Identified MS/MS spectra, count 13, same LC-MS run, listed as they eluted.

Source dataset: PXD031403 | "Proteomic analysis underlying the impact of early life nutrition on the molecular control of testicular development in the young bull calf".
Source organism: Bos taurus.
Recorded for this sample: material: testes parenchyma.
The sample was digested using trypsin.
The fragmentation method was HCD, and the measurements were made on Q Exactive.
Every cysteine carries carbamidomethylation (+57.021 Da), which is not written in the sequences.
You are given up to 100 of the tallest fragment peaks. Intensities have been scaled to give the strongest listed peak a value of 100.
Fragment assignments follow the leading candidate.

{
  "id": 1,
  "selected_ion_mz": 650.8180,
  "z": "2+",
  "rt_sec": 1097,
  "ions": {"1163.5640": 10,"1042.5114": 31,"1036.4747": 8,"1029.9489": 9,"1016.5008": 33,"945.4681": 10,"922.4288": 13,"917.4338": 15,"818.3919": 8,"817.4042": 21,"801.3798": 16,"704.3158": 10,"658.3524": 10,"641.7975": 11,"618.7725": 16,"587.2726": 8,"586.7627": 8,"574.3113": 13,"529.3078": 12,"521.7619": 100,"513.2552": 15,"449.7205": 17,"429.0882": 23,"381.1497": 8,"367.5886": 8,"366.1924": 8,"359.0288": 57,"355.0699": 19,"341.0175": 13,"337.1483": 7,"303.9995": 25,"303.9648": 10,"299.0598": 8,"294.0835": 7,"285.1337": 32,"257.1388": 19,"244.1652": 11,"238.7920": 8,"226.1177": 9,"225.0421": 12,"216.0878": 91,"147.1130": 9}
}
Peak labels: 147.11 is y1 +K, 529.31 is y4 +PRE, 658.35 is y5 +E, 917.43 is y8 +SGD, 1016.50 is y9 +V, 1163.56 is y10 +F, 285.13 is b2 +HF, 366.19 is b3-18, 257.14 is a2
Assignment: HFVSGDEPREK
Reliability: near certain

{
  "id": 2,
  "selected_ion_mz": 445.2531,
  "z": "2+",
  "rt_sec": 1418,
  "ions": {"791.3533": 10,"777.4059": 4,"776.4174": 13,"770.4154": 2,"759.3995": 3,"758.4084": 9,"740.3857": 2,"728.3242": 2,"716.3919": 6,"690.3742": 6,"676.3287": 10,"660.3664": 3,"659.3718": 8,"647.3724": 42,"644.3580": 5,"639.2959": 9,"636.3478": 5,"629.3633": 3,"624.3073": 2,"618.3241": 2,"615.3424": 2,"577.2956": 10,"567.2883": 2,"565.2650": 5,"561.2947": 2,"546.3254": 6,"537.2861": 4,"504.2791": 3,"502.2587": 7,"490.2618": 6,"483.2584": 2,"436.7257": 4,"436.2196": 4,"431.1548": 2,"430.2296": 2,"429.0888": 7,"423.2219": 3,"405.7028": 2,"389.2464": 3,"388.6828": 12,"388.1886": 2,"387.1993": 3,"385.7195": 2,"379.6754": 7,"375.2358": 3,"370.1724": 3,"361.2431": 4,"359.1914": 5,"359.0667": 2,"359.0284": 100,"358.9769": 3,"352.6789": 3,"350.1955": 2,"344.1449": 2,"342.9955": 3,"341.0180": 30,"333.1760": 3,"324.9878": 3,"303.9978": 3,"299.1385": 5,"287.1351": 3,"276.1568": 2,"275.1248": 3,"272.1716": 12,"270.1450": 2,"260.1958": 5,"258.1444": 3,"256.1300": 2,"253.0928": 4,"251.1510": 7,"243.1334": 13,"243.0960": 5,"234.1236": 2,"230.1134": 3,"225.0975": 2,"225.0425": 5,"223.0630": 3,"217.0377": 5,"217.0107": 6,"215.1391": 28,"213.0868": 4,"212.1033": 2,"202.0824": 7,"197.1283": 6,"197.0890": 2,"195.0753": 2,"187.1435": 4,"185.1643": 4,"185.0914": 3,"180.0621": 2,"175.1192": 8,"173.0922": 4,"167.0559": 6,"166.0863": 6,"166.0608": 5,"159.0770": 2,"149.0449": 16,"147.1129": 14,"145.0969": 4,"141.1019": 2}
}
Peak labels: 147.11 is y1 +K, 260.20 is y2 +L, 361.24 is y3 +T, 546.33 is y5 +GQ, 647.37 is y6 +T, 776.42 is y7 +E, 243.13 is b2 +LE, 629.36 is y6-18, 758.41 is y7-18, 759.40 is y7-17, 215.14 is a2, 287.14 is internal TGQ
Assignment: LETGQTLK
Reliability: near certain
Probable second peptide in the scan: GGSRGEEVGELSR [z=3] - 175.12 is y1, 202.08 is b3, 375.24 is y3, 504.28 is y4, 660.37 is y6

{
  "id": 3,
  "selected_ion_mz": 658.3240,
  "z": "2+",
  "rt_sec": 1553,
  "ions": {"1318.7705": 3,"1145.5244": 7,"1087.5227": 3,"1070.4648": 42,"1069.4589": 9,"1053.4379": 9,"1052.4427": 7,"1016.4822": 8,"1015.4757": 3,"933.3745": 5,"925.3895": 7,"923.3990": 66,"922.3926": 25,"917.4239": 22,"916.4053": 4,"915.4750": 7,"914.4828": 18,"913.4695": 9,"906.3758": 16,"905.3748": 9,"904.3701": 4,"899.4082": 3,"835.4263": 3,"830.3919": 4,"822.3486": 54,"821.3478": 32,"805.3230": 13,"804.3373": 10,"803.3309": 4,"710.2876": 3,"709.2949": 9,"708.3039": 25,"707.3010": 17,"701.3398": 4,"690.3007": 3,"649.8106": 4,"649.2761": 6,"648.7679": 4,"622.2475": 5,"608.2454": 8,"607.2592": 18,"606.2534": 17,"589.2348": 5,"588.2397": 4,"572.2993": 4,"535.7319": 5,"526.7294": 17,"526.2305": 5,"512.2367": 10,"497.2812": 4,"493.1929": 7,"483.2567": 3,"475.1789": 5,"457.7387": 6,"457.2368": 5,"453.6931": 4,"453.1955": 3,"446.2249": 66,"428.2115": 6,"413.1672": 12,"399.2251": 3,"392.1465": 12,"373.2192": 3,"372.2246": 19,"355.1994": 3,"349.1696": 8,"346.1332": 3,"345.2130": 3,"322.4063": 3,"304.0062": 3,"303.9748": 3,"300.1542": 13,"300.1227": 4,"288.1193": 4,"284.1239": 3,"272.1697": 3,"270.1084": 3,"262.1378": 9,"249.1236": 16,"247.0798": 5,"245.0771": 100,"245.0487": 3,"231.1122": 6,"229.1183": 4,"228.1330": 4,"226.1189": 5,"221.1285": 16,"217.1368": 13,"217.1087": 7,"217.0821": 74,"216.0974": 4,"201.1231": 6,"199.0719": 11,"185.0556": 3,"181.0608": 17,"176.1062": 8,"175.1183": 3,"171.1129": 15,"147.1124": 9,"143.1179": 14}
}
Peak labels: 147.11 is y1 +K, 372.22 is y3 +PQ, 572.30 is y5 +AE, 701.34 is y6 +E, 830.39 is y7 +E, 917.42 is y8 +S, 1016.48 is y9 +V, 1145.52 is y10 +E, 171.11 is b2 +AV, 300.15 is b3 +E, 399.23 is b4 +V, 355.20 is y3-17, 483.26 is y4-18, 899.41 is y8-18, 143.12 is a2, 649.81 is parent-17^2+
Assignment: AVEVSEEAEPQK
Reliability: very likely
Probable second peptide in the scan: DEFTNTCPSDK [z=2] - 245.08 is b2, 262.14 is y2, 349.17 is y3, 392.15 is b3, 446.22 is y4, 493.19 is b4, 606.25 is y5, 707.30 is y6, 821.35 is y7, 922.39 is y8, 1069.46 is y9

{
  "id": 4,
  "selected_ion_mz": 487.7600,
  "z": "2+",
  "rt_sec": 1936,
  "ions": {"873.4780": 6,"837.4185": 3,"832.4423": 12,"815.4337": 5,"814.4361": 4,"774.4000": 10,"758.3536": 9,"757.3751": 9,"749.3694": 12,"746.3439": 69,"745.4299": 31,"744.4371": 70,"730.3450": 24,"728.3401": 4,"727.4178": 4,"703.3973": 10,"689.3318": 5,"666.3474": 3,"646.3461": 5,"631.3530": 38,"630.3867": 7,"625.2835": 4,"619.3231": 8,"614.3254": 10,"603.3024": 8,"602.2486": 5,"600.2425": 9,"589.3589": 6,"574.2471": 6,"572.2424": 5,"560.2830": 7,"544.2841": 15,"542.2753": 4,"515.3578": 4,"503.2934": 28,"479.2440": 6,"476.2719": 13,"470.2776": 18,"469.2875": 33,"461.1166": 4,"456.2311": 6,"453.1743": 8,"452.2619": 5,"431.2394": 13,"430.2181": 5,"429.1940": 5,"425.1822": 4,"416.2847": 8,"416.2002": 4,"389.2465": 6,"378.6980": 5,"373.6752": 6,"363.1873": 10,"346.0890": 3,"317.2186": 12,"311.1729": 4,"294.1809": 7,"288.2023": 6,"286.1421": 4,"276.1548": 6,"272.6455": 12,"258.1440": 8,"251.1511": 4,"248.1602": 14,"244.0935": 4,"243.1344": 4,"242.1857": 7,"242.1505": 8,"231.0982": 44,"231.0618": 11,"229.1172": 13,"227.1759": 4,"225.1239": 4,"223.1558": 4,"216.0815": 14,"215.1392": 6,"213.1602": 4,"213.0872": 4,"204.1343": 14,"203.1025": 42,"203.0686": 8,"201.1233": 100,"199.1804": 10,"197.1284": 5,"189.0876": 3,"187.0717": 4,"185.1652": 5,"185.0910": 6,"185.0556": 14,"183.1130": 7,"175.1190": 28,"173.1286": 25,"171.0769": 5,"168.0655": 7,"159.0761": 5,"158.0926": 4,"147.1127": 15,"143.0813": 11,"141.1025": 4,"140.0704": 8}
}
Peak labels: 147.11 is y1 +K, 248.16 is y2 +T, 363.19 is y3 +D, 476.27 is y4 +I, 589.36 is y5 +I, 703.40 is y6 +N, 832.44 is y7 +E, 143.08 is b2 +AA, 814.44 is y7-18, 479.24 is parent-17^2+
Assignment: AAENIIDTK
Reliability: very likely

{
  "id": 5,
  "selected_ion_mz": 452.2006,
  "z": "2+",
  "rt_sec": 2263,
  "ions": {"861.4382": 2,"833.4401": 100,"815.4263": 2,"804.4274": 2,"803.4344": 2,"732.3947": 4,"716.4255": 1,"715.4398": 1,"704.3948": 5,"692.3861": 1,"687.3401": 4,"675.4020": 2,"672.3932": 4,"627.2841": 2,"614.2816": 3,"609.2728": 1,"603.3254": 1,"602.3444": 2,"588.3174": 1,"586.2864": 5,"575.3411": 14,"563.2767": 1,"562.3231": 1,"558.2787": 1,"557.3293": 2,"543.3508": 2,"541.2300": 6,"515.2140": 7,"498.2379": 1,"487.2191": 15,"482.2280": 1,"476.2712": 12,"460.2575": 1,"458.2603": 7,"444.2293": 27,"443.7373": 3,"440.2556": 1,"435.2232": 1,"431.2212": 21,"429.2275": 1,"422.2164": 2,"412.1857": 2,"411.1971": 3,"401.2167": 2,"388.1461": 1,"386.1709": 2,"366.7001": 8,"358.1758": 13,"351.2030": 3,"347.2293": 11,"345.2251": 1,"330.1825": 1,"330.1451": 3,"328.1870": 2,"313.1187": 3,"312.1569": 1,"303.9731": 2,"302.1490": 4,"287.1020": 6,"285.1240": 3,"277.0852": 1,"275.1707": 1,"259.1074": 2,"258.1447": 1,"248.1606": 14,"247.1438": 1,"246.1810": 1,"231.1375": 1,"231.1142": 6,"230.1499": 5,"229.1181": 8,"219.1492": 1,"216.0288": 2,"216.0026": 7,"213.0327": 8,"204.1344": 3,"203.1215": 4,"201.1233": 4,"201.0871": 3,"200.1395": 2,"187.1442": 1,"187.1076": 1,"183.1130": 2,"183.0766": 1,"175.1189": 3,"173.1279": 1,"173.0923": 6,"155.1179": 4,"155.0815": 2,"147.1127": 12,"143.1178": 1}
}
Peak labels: 147.11 is y1 +K, 204.13 is y2 +G, 351.20 is y3 +F, 498.24 is y4 +M[+15.9949], 627.28 is y5 +E, 187.11 is y2-17, 609.27 is y5-18, 259.11 is b2-18, 388.15 is b3-18
Assignment: EFEM[+15.9949]FGK
Reliability: very likely

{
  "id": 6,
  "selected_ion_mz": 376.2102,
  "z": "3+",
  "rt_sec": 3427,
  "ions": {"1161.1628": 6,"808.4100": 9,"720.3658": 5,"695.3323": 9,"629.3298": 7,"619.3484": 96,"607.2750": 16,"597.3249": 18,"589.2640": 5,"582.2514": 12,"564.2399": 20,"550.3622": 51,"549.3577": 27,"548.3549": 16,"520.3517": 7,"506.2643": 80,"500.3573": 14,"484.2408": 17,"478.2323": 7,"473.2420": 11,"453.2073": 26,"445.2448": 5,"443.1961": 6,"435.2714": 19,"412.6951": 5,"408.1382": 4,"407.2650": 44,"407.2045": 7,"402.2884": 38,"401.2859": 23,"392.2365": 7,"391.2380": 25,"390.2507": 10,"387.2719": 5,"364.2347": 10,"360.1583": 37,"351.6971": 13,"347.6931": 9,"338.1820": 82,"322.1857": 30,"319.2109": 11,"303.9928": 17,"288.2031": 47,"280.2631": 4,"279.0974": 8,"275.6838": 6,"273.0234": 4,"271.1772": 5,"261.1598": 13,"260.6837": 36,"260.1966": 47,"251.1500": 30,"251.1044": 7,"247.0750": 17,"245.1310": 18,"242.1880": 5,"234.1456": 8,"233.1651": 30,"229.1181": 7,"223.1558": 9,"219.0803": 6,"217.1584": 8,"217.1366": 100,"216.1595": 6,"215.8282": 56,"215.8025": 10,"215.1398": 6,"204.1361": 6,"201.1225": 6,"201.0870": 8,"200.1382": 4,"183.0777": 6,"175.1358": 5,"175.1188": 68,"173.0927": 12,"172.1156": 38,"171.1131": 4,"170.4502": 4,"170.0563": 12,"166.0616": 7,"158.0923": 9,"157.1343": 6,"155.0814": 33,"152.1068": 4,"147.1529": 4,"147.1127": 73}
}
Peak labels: 147.11 is y1 +K, 260.20 is y2 +L, 407.27 is y3 +F, 204.14 is y3^2+, 520.35 is y4 +I, 200.14 is b2 +AK, 478.23 is b4 +YD, 607.28 is b5 +E, 720.37 is b6 +I, 242.19 is y2-18, 589.26 is b5-18
Assignment: AKYDEIFLK
Reliability: very likely
Probable second peptide in the scan: ALHLLEDYR [z=3] - 175.12 is y1, 322.19 is b3, 338.18 is y2, 435.27 is b4, 453.21 is y3, 548.35 is b5, 582.25 is y4, 695.33 is y5

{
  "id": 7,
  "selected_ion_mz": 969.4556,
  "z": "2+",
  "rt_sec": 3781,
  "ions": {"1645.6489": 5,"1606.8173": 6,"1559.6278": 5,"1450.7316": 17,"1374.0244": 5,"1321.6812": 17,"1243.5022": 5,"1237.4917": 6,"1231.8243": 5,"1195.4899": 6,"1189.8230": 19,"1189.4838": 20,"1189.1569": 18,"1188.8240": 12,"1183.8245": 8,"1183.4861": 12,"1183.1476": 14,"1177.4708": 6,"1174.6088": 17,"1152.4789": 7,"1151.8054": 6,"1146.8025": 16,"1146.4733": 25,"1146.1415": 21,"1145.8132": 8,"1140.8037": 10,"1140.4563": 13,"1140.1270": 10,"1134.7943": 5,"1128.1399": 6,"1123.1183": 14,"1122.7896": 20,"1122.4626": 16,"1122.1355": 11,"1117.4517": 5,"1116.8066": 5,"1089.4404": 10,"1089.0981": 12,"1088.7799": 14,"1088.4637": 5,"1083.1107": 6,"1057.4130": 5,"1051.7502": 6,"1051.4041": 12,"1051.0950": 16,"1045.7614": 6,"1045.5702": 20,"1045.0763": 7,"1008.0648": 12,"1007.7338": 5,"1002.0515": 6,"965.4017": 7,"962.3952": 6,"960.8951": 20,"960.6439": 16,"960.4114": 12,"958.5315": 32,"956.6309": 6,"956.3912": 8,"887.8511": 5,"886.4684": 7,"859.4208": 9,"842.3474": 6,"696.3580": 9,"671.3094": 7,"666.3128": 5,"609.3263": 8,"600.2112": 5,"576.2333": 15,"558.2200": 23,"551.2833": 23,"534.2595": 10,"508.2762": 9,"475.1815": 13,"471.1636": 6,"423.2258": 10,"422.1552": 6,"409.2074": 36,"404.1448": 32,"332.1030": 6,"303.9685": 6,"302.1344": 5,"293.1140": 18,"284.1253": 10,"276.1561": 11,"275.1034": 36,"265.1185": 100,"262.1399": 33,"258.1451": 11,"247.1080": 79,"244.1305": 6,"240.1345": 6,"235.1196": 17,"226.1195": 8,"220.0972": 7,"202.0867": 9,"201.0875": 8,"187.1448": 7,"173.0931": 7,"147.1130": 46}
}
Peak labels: 958.53 is y9, 1045.57 is y10 +S, 1174.61 is y11 +E, 1321.68 is y12 +F, 1450.73 is y13 +E, 1606.82 is y15 +GV, 332.10 is b3 +NGC, 471.16 is b5-17, 600.21 is b6-17
Assignment: NGCGVEFESPASSTQVLR
Reliability: very likely

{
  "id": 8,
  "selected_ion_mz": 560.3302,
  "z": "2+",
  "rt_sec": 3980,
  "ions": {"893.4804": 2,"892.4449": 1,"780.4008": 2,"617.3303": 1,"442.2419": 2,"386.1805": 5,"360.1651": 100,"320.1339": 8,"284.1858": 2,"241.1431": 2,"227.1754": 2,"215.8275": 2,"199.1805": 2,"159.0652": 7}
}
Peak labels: 617.33 is y5, 780.40 is y6 +Y, 893.48 is y7 +I, 227.18 is b2 +LL, 199.18 is a2
Assignment: LLIYQISNR
Reliability: very likely

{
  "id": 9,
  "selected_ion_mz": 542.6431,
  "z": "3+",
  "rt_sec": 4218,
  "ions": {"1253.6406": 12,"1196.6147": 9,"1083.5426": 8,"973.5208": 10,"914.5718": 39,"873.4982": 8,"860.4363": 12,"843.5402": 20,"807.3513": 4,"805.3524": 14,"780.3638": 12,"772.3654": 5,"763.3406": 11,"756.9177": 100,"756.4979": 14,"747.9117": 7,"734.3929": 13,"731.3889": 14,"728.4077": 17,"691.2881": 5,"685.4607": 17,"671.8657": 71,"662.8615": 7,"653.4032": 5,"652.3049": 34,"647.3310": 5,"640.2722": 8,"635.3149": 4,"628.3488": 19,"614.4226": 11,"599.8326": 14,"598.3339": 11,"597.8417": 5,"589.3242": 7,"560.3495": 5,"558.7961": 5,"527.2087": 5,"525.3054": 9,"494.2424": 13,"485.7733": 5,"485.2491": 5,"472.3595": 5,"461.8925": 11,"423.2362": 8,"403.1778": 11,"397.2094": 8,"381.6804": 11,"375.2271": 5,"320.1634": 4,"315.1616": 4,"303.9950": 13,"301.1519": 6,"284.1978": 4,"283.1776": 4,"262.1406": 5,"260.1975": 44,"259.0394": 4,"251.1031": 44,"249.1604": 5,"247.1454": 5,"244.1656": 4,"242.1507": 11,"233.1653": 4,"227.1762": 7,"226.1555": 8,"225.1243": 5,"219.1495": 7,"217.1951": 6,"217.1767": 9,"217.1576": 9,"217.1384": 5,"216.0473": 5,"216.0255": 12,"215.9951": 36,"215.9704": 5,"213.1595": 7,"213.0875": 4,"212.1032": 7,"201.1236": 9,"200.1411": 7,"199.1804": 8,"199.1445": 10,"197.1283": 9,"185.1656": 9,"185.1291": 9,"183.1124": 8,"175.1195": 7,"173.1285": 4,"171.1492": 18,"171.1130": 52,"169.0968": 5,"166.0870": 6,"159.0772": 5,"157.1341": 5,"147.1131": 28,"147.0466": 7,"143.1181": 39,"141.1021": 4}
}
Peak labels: 147.11 is y1 +K, 260.20 is y2 +L, 375.23 is y3 +D, 731.39 is y7, 860.44 is y8 +E, 973.52 is y9 +L, 599.83 is y11^2+ +PK, 628.35 is y12^2+ +G, 671.87 is y13^2+ +S, 728.41 is y14^2+ +I, 756.92 is y15^2+ +G, 171.11 is b2 +IG, 284.20 is b3 +I, 525.31 is b6 +SGP, 653.40 is b7 +K, 662.86 is y13-18^2+, 747.91 is y15-18^2+, 143.12 is a2, 283.18 is internal GPK
Assignment: IGISGPKLEGGELDLK
Reliability: near certain

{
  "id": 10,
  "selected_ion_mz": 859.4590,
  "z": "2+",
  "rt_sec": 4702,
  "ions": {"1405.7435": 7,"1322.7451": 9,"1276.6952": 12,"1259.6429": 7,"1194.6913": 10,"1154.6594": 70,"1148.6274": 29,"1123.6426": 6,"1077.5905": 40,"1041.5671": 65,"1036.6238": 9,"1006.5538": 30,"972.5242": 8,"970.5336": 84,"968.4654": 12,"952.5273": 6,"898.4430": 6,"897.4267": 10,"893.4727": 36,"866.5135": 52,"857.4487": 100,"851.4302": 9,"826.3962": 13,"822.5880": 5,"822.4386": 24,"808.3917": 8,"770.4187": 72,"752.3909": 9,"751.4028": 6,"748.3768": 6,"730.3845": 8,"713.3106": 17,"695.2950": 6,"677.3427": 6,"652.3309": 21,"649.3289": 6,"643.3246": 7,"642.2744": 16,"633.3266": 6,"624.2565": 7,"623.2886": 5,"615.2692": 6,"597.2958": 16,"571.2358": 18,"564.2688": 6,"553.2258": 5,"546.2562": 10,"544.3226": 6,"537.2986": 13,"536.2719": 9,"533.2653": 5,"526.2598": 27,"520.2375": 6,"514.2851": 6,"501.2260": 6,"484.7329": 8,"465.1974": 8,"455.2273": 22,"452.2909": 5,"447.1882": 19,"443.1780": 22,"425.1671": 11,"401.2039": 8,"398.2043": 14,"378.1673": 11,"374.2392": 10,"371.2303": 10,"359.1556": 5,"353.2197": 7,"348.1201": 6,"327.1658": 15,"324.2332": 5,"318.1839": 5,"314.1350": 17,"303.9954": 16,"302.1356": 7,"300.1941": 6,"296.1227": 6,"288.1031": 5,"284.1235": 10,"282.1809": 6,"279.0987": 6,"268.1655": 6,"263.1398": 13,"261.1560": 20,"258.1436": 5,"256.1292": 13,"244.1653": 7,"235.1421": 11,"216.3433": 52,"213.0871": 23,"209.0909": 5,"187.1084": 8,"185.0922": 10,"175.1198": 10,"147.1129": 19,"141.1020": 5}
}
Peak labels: 175.12 is y1 +R, 544.32 is y5, 770.42 is y7 +PE, 857.45 is y8 +S, 970.53 is y9 +L, 1041.57 is y10 +A, 1154.66 is y11 +L, 263.14 is b2 +VY, 378.17 is b3 +D, 465.20 is b4 +S, 564.27 is b5 +V, 952.53 is y9-18, 1322.75 is y13-18, 447.19 is b4-18, 546.26 is b5-18, 730.38 is b7-18, 235.14 is a2, 536.27 is a5, 282.18 is internal SVL-18, 284.12 is internal DSV-18, 296.12 is internal SPE-18, 300.19 is internal SVL, 302.14 is internal DSV, 314.14 is internal SPE, 371.23 is internal SVLA
Assignment: VYDSVLALSPEVQAAR
Reliability: near certain

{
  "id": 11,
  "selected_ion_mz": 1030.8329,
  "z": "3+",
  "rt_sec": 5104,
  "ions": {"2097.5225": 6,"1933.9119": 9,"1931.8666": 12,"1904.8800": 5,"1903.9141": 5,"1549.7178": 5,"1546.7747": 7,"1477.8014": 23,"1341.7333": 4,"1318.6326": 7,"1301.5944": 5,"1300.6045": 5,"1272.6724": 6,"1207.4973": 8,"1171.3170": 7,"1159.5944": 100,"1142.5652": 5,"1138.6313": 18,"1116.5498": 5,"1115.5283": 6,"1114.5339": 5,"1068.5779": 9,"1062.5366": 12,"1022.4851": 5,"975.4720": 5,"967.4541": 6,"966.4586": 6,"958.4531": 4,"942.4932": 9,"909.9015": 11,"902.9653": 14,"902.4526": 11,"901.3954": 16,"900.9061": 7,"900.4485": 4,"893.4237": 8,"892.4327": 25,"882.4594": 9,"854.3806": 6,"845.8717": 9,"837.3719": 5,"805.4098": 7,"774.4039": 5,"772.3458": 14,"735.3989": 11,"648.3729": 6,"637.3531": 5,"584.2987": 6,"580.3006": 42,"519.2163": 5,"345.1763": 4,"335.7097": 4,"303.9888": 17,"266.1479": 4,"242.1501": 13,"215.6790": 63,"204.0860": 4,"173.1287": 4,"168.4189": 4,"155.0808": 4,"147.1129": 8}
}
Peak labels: 147.11 is y1 +K, 805.41 is y8, 892.43 is y9 +S, 1062.54 is y11 +GI, 1159.59 is y12 +P, 580.30 is y12^2+, 1272.67 is y13 +I, 774.40 is y15^2+ +FQ, 242.15 is b2 +LQ, 1114.53 is b9, 1300.60 is b11 +GE, 772.35 is b13^2+ +NE, 845.87 is b14^2+ +F, 909.90 is b15^2+ +Q, 1931.87 is b16 +I, 966.46 is b16^2+, 1142.57 is y12-17, 837.37 is b14-17^2+, 900.91 is b15-18^2+, 901.40 is b15-17^2+, 155.08 is internal PG, 345.18 is internal ISGS, 519.22 is internal NEFQ, 1115.53 is b9 M+1
Assignment: LQTNWDRAEGENEFQIPGISGSASDQLK
Reliability: very likely

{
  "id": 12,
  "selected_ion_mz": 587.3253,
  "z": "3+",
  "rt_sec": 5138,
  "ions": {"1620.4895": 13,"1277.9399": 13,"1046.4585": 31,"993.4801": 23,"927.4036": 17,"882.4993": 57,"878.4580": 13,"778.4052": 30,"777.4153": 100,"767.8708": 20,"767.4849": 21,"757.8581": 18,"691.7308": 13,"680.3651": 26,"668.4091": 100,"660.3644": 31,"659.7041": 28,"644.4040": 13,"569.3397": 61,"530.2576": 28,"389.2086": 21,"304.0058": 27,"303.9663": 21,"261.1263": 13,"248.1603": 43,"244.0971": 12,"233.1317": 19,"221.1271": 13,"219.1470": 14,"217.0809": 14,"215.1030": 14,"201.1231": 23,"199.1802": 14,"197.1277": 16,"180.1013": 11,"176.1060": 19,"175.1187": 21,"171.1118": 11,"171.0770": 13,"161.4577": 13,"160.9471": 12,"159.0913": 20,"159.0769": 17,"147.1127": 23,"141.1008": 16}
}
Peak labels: 147.11 is y1 +K, 248.16 is y2 +T, 680.37 is y6, 777.42 is y7 +P, 389.21 is y7^2+, 878.46 is y8 +T, 993.48 is y9 +D, 569.34 is b5, 668.41 is b6 +V, 767.48 is b7 +V, 882.50 is b8 +D, 171.11 is internal GL, 215.10 is internal VD, 217.08 is internal DT, 530.26 is internal PGLFD
Assignment: GRELLVVDTPGLFDTK
Reliability: near certain

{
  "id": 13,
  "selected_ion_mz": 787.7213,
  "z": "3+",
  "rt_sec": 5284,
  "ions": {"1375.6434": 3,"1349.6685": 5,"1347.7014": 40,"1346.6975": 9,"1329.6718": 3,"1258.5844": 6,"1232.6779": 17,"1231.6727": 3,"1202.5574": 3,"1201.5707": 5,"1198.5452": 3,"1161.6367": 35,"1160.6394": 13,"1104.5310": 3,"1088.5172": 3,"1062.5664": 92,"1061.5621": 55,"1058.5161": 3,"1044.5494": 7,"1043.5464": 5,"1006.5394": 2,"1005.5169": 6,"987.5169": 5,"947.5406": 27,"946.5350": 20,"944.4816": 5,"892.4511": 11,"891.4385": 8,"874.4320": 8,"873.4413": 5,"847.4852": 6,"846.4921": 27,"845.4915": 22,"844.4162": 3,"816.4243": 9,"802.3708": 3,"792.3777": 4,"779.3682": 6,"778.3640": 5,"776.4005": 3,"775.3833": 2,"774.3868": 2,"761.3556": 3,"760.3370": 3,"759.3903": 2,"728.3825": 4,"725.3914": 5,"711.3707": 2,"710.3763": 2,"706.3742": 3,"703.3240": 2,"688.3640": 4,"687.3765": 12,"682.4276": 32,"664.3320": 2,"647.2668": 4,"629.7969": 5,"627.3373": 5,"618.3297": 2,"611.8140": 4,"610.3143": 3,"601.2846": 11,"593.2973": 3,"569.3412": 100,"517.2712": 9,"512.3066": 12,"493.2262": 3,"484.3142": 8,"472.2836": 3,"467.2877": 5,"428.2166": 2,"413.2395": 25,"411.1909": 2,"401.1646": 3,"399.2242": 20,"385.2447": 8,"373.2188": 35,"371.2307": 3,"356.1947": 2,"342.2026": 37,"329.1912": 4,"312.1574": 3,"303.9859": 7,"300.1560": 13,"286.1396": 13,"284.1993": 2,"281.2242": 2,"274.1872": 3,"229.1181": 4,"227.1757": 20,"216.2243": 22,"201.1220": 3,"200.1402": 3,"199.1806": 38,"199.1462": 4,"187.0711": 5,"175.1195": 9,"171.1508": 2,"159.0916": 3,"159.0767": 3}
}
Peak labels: 175.12 is y1 +R, 329.19 is y3 +GP, 517.27 is y5 +TS, 687.38 is y7 +GI, 816.42 is y8 +E, 944.48 is y9 +Q, 1104.53 is y10 +C, 1201.57 is y11 +P, 601.28 is y11^2+, 1258.58 is y12 +G, 629.80 is y12^2+, 703.32 is y13^2+ +F, 1088.52 is y20^2+, 428.22 is b4, 802.37 is y15-17^2+, 411.19 is b4-17, 610.31 is b6-18
Assignment: QGLEISIQSFGPCQEGITSGPR
Reliability: very likely
Probable second peptide in the scan: LLDAVDTYIPVPTR [z=2] - 227.18 is b2, 342.20 is b3, 373.22 is y3, 413.24 is b4, 512.31 is b5, 569.34 is y5, 627.34 is b6, 682.43 is y6, 728.38 is b7, 845.49 is y7, 946.54 is y8, 1061.56 is y9, 1160.64 is y10, 1231.67 is y11, 1346.70 is y12